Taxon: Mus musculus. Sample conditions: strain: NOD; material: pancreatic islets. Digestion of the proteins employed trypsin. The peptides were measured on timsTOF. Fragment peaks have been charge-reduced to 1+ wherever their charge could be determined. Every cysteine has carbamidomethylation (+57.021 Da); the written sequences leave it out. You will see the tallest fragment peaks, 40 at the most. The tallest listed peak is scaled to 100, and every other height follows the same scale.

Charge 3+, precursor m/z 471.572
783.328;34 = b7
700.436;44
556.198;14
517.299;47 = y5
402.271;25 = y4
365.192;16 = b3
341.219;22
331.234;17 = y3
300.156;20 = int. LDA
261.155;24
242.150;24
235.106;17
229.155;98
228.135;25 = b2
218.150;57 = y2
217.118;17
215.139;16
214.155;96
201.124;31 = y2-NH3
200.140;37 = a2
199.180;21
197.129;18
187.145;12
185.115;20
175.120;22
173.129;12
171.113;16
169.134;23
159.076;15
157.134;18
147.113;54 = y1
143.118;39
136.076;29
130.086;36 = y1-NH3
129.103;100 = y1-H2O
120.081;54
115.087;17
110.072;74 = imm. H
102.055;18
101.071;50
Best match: NIHDTSDLDAIAK
Assignment confidence: very high
Next best: none found
Matched intensity: 43%; Bonds covered: 8 of 12; Protein: Constitutive coactivator of PPAR-gamma-like protein 1 (FAM120A, Q6A0A9); Species: Mus musculus; Neutral mass: 1411.694 Da; Residues the ladder does not order: N1-I2, D4-D7